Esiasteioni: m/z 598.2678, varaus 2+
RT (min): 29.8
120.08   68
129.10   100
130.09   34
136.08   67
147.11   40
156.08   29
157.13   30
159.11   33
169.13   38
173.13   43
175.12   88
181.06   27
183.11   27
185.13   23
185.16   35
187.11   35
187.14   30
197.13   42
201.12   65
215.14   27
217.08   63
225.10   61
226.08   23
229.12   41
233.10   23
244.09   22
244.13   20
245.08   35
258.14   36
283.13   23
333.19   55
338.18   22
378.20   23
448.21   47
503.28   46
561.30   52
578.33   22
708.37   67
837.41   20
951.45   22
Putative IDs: {"DENEFIDASR": "almost certain"}
Molecular formula: C49H74N14O21 | Calculated monoisotopic mass: 1194.5153 Da | Bonds covered: 7 of 9 | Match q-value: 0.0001 | Protein: Catenin alpha-1 (Ctnna1, P26231) | Species: Mus musculus | Measured neutral mass: 1194.521 Da | Specificity: one end was not made by the enzyme | Order not fixed by the main ion series: D1-E2, A8-S9
Fragment assignments:
ion	m/z
y(1)	175.12
F immonium	120.08
y(6)	708.37
a(2)	217.08
y(3)	333.19
y(5)	561.30
y(4)	448.21
b(2)	245.08
y(8)	951.45
y(7)	837.41

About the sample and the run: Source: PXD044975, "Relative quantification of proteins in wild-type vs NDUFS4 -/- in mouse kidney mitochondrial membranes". The sample was prepared from Mus musculus. Experimental condition: material: kidney mitochondrial membranes; genotype: Ndufs4 knockout (-/-); health: Leigh syndrome model; time: age 4-5 weeks. The enzyme used for digestion was trypsin. Fragmentation: HCD; instrument: Q Exactive HF.